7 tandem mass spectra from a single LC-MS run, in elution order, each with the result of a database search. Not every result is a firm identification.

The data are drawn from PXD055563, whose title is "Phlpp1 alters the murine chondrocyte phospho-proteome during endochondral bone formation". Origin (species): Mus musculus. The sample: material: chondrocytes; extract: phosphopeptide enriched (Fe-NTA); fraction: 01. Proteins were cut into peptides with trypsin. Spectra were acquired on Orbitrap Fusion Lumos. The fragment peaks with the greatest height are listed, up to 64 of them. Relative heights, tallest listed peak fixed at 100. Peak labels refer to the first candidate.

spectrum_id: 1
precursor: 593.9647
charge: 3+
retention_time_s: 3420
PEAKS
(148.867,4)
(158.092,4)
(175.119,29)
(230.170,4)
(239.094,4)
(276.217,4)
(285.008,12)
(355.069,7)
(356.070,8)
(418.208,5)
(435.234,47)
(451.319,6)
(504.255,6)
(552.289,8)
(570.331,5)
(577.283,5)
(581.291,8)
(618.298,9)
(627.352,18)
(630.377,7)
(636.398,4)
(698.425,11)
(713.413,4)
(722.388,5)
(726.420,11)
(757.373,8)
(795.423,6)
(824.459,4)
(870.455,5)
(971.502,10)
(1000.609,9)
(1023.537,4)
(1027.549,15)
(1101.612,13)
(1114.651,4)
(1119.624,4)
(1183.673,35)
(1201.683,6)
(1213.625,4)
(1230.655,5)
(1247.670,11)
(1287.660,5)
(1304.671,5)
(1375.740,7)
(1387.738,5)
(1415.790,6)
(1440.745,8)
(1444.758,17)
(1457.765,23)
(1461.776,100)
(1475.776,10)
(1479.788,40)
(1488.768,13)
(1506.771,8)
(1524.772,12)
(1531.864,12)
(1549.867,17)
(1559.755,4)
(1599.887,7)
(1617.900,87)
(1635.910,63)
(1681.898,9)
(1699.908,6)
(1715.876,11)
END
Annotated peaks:
158.09 → y(1)-NH3
175.12 → y(1)
418.21 → y(3)-NH3
435.23 → y(3)
504.26 → y(4)-H3PO4
581.29 → b(2)
618.30 → y(5)-H3PO4
630.38 → b(3)-CH4SO
795.42 → b(4)
1000.61 → b(6)-CH4SO
1101.61 → y(9)-H3PO4
1114.65 → b(7)-CH4SO
1230.66 → y(10)-H3PO4
1247.67 → b(8)-H3PO4
Assignment: (tmtpro)-M(ox)EITIRNS(ph)PYR
Match probability: 99%
Close rivals: nothing close
Molecular formula: C67[13C]7H124N19[15N]2O25PS | Protein's organism: Mus musculus

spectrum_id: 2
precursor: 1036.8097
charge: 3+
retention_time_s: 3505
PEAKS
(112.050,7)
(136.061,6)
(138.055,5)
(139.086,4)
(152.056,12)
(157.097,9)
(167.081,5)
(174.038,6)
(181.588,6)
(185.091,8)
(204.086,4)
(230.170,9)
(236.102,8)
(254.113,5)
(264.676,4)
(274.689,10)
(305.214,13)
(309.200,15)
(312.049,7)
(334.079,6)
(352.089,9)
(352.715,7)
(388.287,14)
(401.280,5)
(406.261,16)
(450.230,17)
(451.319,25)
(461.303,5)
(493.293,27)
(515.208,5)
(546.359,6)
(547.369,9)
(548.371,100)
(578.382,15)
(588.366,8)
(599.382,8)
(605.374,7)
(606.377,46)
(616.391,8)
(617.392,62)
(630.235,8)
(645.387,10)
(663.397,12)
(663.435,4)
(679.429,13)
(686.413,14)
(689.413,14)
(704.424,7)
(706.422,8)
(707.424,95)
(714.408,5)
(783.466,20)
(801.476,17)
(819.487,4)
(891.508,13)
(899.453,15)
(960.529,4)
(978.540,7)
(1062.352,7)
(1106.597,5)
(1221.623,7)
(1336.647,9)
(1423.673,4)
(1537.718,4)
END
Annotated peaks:
157.10 → int. PS-CO
167.08 → int. PS-H2O
185.09 → int. PS
274.69 → y(2)++
305.21 → cleaved tag
309.20 → y(3)-H3PO4++
334.08 → int. PSS(ph)-H2O
352.09 → int. PSS(ph)
352.72 → y(4)-H3PO4++
406.26 → b(1)
450.23 → y(5)++
451.32 → y(1)
493.29 → b(2)
515.21 → int. PSSQD
548.37 → y(2)
578.38 → a(3)
588.37 → b(3)-H2O
606.38 → b(3)
617.39 → y(3)-H3PO4
630.24 → int. PSSQDD
679.43 → a(4)
689.41 → b(4)-H2O
704.42 → y(4)-H3PO4
707.42 → b(4)
801.48 → y(5)-H3PO4
891.51 → b(6)
899.45 → y(5)
960.53 → b(7)-H2O
978.54 → b(7)
1106.60 → b(8)
1221.62 → b(9)
1336.65 → b(10)
1423.67 → b(11)
1537.72 → b(12)
Assignment: (tmtpro)-TSLTPSSQDDSNQEDDGQPSS(ph)PK(tmtpro)
Match probability: 99%
Close rivals: nothing close
Molecular formula: C111[13C]14H201N30[15N]4O55P | Protein's organism: Mus musculus

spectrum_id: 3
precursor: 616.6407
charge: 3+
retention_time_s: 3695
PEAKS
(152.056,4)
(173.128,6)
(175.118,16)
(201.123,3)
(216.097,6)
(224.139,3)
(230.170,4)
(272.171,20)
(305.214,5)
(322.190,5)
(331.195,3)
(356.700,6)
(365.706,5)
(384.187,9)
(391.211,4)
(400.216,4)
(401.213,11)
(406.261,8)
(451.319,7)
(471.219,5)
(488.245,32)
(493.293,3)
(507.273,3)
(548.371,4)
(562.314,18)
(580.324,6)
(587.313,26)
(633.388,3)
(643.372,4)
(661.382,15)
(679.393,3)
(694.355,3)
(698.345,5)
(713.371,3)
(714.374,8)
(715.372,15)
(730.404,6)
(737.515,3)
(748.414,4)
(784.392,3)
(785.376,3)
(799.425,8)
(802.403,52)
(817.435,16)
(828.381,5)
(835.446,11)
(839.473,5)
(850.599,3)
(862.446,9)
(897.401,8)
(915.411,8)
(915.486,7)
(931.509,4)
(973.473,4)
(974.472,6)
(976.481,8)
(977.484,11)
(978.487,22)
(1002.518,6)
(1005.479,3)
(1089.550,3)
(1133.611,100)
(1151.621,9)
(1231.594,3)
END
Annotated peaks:
173.13 → int. SI-CO
175.12 → y(1)
201.12 → int. SI
216.10 → int. SQ
305.21 → cleaved tag
384.19 → y(3)-NH3
401.21 → y(3)
406.26 → b(1)
471.22 → y(4)-NH3
488.25 → y(4)
493.29 → b(2)
562.31 → b(3)-H3PO4
587.31 → y(5)
661.38 → b(4)-H3PO4
698.35 → y(6)-NH3
715.37 → y(6)
748.41 → b(5)-H3PO4
784.39 → y(7)-H2O
785.38 → y(7)-NH3
802.40 → y(7)
828.38 → b(5)-H2O
835.45 → b(6)-H3PO4
915.41 → b(6)-H2O
915.49 → y(8)
1002.52 → y(9)
1089.55 → y(10)
Assignment: (tmtpro)-TSS(ph)VSSISQVSPER
Match probability: 75%
Close rivals: (tmtpro)-TSSVS(ph)SISQVSPER, probability 20%
Localization is not certain.
Protein's organism: Mus musculus

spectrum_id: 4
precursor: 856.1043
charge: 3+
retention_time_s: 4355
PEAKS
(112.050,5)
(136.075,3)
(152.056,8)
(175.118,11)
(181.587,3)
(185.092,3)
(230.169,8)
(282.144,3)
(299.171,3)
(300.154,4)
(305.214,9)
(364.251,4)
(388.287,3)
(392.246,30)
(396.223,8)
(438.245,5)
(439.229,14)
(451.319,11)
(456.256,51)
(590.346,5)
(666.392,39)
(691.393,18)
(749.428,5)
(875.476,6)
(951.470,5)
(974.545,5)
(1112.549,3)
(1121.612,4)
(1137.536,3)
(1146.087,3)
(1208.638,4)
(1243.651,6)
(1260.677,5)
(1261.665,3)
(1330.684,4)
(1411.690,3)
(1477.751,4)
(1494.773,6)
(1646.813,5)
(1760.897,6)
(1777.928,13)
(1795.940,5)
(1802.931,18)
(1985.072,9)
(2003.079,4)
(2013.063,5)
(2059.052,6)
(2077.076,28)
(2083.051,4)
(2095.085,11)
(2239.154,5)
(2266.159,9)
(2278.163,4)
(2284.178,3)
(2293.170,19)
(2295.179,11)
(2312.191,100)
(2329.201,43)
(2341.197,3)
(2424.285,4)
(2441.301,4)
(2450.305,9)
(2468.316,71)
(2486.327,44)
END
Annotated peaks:
175.12 → y(1)
282.14 → int. PPS
300.15 → int. PTT
305.21 → cleaved tag
364.25 → a(1)
392.25 → b(1)
438.25 → y(4)-H2O
439.23 → y(4)-NH3
456.26 → y(4)
590.35 → b(3)
666.39 → y(6)
691.39 → b(4)
749.43 → y(7)-H3PO4
875.48 → b(6)
974.55 → b(7)
1121.61 → b(8)
1208.64 → b(9)
1260.68 → y(12)-H3PO4
1494.77 → y(14)-H3PO4
1777.93 → y(17)-H3PO4
1802.93 → b(15)-H3PO4
2013.06 → b(17)-H3PO4
2077.08 → y(20)-H3PO4
Assignment: (tmtpro)-SPTTPSVFSPSGNRT(ph)PIPPSR
Match probability: 90%
Close rivals: nothing close
Molecular formula: C103[13C]7H178N29[15N]2O37P | Protein's organism: Mus musculus

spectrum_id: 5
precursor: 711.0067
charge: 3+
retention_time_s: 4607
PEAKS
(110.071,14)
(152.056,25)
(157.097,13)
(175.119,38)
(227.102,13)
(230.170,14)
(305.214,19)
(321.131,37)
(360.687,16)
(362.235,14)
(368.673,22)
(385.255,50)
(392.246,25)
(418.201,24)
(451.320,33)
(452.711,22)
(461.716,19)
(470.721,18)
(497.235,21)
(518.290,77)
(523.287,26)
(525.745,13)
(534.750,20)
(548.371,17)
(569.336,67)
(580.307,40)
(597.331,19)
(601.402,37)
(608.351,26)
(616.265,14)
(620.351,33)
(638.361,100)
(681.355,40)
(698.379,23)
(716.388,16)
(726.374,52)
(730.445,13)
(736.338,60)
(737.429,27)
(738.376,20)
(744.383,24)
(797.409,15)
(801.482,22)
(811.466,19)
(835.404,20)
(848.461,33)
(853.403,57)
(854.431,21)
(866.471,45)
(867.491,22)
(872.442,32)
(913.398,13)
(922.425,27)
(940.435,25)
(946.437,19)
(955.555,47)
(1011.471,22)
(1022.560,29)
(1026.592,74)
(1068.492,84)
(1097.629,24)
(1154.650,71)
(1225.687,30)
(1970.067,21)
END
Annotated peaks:
157.10 → int. GV
175.12 → y(1)
305.21 → cleaved tag
368.67 → y(6)++
385.26 → y(3)
392.25 → b(1)
523.29 → b(2)
580.31 → b(3)
638.36 → y(6)-H3PO4
681.36 → b(4)
736.34 → y(6)
737.43 → y(7)-H3PO4
738.38 → b(5)
835.40 → y(7)
853.40 → b(6)
866.47 → y(8)-H3PO4
922.43 → b(7)-H2O
940.44 → b(7)
946.44 → y(8)-H2O
1011.47 → b(8)
1022.56 → y(10)-H3PO4
1068.49 → b(9)
Assignment: (tmtpro)-SMGTGDSAGVEVPSS(ph)PLR
Match probability: 90%
Close rivals: (tmtpro)-SMGTGDSAGVEVPS(ph)SPLR, probability 10%
Localization is not certain.
Molecular formula: C79[13C]7H145N22[15N]2O34PS | Protein's organism: Mus musculus

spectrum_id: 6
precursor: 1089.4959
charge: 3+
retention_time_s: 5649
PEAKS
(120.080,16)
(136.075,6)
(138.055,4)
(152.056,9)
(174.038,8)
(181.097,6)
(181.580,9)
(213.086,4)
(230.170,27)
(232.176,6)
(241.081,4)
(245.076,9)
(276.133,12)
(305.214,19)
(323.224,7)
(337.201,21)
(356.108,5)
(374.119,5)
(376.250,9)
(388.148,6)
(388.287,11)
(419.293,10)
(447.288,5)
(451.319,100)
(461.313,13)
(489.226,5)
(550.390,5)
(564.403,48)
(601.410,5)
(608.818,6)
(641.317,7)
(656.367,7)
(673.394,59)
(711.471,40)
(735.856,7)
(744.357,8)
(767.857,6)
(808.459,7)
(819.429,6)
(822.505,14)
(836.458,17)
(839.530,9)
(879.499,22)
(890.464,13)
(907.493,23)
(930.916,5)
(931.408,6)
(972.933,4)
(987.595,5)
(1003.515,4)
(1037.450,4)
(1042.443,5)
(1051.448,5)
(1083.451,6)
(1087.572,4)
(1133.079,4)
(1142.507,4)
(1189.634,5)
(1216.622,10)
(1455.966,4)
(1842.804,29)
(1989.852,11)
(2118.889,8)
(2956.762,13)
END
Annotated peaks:
120.08 → immonium F
136.08 → immonium Y
213.09 → int. PD
245.08 → int. DE
276.13 → int. FQ
305.21 → cleaved tag
337.20 → b(3)++
356.11 → int. DEE-H2O
374.12 → int. DEE
451.32 → y(1)
461.31 → b(1)
564.40 → y(2)
656.37 → b(3)-NH3
673.39 → b(3)
711.47 → y(3)
808.46 → a(4)
819.43 → b(4)-NH3
822.51 → y(4)-NH3
836.46 → b(4)
839.53 → y(4)
879.50 → a(5)
890.46 → b(5)-NH3
907.49 → b(5)
1216.62 → b(8)-CH4SO
Assignment: (tmtpro)-RPDYAPM(ox)ESS(ph)DEEDEEFQFIK(tmtpro)
Match probability: 50%
Close rivals: (tmtpro)-RPDYAPM(ox)ES(ph)SDEEDEEFQFIK(tmtpro), probability 35%
Localization is not certain.
Protein's organism: Mus musculus

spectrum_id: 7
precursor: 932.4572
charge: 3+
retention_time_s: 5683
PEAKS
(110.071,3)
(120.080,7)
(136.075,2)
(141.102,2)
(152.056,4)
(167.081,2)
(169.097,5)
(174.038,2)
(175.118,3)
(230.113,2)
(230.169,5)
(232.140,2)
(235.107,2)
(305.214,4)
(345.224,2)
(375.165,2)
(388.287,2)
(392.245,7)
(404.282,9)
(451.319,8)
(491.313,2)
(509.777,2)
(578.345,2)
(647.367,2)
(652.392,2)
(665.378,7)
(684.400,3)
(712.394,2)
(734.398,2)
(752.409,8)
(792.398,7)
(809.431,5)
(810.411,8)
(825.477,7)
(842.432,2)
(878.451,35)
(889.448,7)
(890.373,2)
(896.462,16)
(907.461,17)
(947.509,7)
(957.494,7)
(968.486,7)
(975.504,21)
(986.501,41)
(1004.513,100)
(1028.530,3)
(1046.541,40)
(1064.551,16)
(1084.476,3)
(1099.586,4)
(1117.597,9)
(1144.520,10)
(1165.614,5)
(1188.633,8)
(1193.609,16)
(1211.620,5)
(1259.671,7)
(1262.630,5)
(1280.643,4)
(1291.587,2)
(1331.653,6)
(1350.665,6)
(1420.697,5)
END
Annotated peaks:
120.08 → immonium F
136.08 → immonium Y
141.10 → int. PA-CO
169.10 → int. PA
175.12 → y(1)
230.11 → int. SAA
232.14 → y(2)
235.11 → int. FS
305.21 → cleaved tag
345.22 → y(3)
404.28 → b(1)
491.31 → b(2)
578.35 → b(3)
647.37 → b(4)-H2O
665.38 → b(4)
734.40 → b(5)-H2O
752.41 → b(5)
792.40 → y(8)-H2O
809.43 → b(6)
810.41 → y(8)
878.45 → b(7)-H3PO4
889.45 → y(9)-H2O
907.46 → y(9)
975.50 → b(8)-H3PO4
986.50 → y(10)-H2O
1004.51 → y(10)
1046.54 → b(9)-H3PO4
1099.59 → y(11)-H2O
1117.60 → y(11)
1144.52 → b(9)
1188.63 → y(12)
1193.61 → b(10)-H3PO4
1259.67 → y(13)
1280.64 → b(11)-H3PO4
1291.59 → b(10)
Assignment: (tmtpro)-VSSSSGS(ph)PAFSSAAALPPGSYASLGR
Match probability: 40%
Close rivals: (tmtpro)-VSSSSGSPAFS(ph)SAAALPPGSYASLGR, probability 40%; (tmtpro)-VSSSSGSPAFSS(ph)AAALPPGSYASLGR, probability 20%
Localization is not certain.
Protein's organism: Mus musculus